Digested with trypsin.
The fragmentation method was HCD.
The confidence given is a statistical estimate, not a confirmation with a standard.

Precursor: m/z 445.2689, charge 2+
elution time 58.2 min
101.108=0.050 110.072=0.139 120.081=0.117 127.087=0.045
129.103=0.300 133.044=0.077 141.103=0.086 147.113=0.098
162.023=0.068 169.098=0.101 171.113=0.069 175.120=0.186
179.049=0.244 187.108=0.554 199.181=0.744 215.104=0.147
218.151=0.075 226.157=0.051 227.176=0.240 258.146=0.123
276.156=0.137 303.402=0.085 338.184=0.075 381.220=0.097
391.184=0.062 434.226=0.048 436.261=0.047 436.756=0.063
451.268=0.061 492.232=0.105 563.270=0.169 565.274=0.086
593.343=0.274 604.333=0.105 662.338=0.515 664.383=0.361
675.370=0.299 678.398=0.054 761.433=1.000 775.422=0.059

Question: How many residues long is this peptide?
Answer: Peptide length = 8 residues.

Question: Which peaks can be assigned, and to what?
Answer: y1+ +R (175.120), y5+ (593.343), y6+ +A (664.383), y7+ +P (761.433), y7++ (381.220), b2+ +KP (226.157), a1+ (101.108), parent-H2O++ (436.261), parent-NH3++ (436.756), F immonium (120.081)

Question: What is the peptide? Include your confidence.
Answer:
1. KPASAFLR | very strong
Probably mixed in: LIVATDEK (2+), giving y1+ (147.113), b2+ (227.176), y2+ (276.156), y3+ (391.184), y4+ (492.232), y5+ (563.270), y6+ (662.338), y7+ (775.422)